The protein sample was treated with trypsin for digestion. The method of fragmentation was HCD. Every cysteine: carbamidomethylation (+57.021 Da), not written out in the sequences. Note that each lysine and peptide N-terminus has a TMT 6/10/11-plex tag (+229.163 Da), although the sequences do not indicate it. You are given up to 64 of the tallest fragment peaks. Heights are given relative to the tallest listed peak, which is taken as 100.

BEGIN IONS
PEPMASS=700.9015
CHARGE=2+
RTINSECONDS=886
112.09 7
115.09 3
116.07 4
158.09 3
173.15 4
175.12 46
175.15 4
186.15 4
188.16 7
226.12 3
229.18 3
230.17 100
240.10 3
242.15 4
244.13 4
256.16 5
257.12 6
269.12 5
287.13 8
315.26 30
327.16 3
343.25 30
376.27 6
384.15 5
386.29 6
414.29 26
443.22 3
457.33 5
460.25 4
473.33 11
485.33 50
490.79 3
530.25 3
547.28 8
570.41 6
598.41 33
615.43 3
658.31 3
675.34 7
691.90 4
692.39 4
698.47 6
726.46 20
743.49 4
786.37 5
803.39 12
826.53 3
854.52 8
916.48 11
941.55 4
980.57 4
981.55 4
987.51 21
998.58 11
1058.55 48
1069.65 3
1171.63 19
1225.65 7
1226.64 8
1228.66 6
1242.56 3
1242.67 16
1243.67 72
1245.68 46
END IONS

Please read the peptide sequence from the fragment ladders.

Neutral mass 1399.788 Da (precursor m/z 700.9015, 2+).

y ladder, starting at 19.018 for water plus a proton, read from the C-terminus:
y1 175.12: +156.10 = R
y(n) 460.25: +285.13 = possibly E + R, or V + W
y(n) 547.28: +87.03 = S
y(n) 675.34: +128.06 = Q
y(n) 803.39: +128.05 = Q
y(n) 916.48: +113.09 = L/I
y(n) 987.51: +71.03 = A
y(n) 1058.55: +71.04 = A
Remaining mass between the last y ion and MH+: 342.25 = L/I with the terminal +229.16

b series, N-terminal residue first, counted from a proton (1.007):
b1 343.25: +342.24 = L/I with the terminal +229.16
b2 414.29: +71.04 = A
b3 485.33: +71.04 = A
b4 598.41: +113.08 = L/I
b5 726.46: +128.05 = Q
b6 854.52: +128.06 = Q
b7 941.55: +87.03 = S
b8 998.58: +57.03 = G
Remaining mass between the last b ion and MH+ - H2O: 384.21 = unidentified residues

Between the cleavages of b 998.58 and y 175.12, by the precursor mass: 228.10 = possibly D + L/I, or E + V, or M + P, or N + N

These singly charged ions give only part of the sequence: LAALQQSG{228.10}R. L is written for L/I.

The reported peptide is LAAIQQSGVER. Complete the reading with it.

Gap 228.10 -> VE (228.111)
Whole peptide: calculated 1399.799 Da, measured 1399.788.

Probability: 0.99
Assignments: 112.09 is R-NH3 immonium, 158.09 is y1-NH3, 175.12 is y1, 226.12 is int SGV-H2O, 230.17 is intact tag, 242.15 is int IQ, 244.13 is int SGV, 256.16 is int AAI, 257.12 is int QQ, 287.13 is y2-NH3, 315.26 is a1, 343.25 is b1, 386.29 is a2, 414.29 is b2, 443.22 is y4-NH3, 457.33 is a3, 460.25 is y4, 485.33 is b3, 530.25 is y5-NH3, 547.28 is y5, 570.41 is a4, 598.41 is b4, 658.31 is y6-NH3, 675.34 is y6, 691.90 is precursor-H2O^2+, 692.39 is precursor-NH3^2+, 698.47 is a5, 726.46 is b5, 786.37 is y7-NH3, 803.39 is y7, 826.53 is a6, 854.52 is b6, 916.48 is y8, 941.55 is b7, 980.57 is b8-H2O, 981.55 is b8-NH3, 987.51 is y9, 998.58 is b8, 1058.55 is y10